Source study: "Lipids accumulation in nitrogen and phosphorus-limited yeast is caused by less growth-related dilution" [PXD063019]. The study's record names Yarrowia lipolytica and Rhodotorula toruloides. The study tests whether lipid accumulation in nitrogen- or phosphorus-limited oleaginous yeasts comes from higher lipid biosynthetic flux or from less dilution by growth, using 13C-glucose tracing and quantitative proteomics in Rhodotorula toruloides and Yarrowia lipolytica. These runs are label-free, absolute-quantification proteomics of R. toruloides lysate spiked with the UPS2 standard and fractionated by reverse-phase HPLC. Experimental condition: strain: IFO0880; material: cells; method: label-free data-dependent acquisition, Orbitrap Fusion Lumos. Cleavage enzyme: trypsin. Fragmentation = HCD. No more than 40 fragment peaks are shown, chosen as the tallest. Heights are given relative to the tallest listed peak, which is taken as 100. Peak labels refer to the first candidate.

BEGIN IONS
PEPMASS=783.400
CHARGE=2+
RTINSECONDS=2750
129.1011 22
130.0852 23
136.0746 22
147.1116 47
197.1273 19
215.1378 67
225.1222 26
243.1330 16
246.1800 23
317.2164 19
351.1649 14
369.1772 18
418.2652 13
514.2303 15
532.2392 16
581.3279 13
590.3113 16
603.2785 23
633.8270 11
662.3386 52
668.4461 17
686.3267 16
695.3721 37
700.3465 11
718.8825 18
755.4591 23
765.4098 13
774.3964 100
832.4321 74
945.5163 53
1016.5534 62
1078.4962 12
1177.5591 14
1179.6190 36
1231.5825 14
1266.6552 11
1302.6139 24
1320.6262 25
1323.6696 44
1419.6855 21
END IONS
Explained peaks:
| m/z | ion |
|---|---|
| 147.1116 | y1 |
| 246.1800 | y2 |
| 317.2164 | y3 |
| 418.2652 | y4 |
| 581.3279 | y5 |
| 695.3721 | y6 |
| 832.4321 | y7 |
| 945.5163 | y8 |
| 1016.5534 | y9 |
| 1179.6190 | y10 |
| 590.3113 | y10²⁺ |
| 1266.6552 | y11 |
| 633.8270 | y11²⁺ |
| 1323.6696 | y12 |
| 662.3386 | y12²⁺ |
| 718.8825 | y13²⁺ |
| 243.1330 | b2 |
| 1320.6262 | b12 |
| 1419.6855 | b13 |
| 129.1011 | y1-H2O |
| 130.0852 | y1-NH3 |
| 225.1222 | b2-H2O |
| 369.1772 | b4-H2O |
| 532.2392 | b5-H2O |
| 603.2785 | b6-H2O |
| 1231.5825 | b11-H2O |
| 1302.6139 | b12-H2O |
| 215.1378 | a2 |
| 774.3964 | prec-H2O²⁺ |
| 136.0746 | immonium Y |
Peptide: ELGSYALHNYTAVK, near certain
Mods: none; Chemical formula: C71H108N18O22; Explained intensity: 86%; Bonds covered: 13 of 13; Observed mass: 1564.785 Da; Order taken from the database: none